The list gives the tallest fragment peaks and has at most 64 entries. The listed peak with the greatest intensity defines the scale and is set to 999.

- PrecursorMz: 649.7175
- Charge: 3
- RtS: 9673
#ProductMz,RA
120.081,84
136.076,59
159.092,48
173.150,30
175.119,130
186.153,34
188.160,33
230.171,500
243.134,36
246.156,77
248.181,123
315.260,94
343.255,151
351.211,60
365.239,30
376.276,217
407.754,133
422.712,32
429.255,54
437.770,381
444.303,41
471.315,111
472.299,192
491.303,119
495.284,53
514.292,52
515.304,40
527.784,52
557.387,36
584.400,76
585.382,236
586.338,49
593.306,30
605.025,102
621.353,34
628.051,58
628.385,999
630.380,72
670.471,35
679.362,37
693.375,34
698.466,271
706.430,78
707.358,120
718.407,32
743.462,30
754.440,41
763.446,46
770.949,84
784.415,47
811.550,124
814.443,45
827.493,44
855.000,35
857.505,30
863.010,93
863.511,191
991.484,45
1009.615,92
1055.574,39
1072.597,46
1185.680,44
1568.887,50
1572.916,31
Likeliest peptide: [+229.1629]-LELLLM[+15.9949]DNLRDK[+229.1629]
Certainty: 99%
Elemental formula: C80[13C]8H153N19[15N]2O25S
Calculated monoisotopic mass: 1946.1276 Da
Precursor mass error: +1.6 ppm
Explained intensity: 61%
Precursor neutral mass: 1946.131 Da
Order taken from the database: N8-R10
Identified fragments:
* 230.171 = tag ion
* 246.156 = y2++
* 315.260 = a1+
* 343.255 = b1+
* 376.276 = y1+
* 429.255 = y5-NH3++
* 437.770 = y5++
* 444.303 = a2+
* 472.299 = b2+
* 491.303 = y2+
* 495.284 = y6++
* 557.387 = a3+
* 585.382 = b3+
* 628.385 = prec-CH4SO+++
* 630.380 = y3-NH3+
* 670.471 = a4+
* 698.466 = b4+
* 743.462 = y4-NH3+
* 811.550 = b5+
* 857.505 = y5-NH3+
* 1009.615 = b7-CH4SO+
* 1072.597 = y7-CH4SO+
* 1185.680 = y8-CH4SO+

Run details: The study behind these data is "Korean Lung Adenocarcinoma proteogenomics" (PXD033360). Sample from Homo sapiens. Sample conditions: material: lung tissue; clinical group: never-smoker lung adenocarcinoma without EGFR or ALK alteration; extract: tryptic peptides, high-pH reversed-phase fraction, global proteome; fraction: 16. The proteins had been digested by trypsin. Acquisition: HCD on Q Exactive.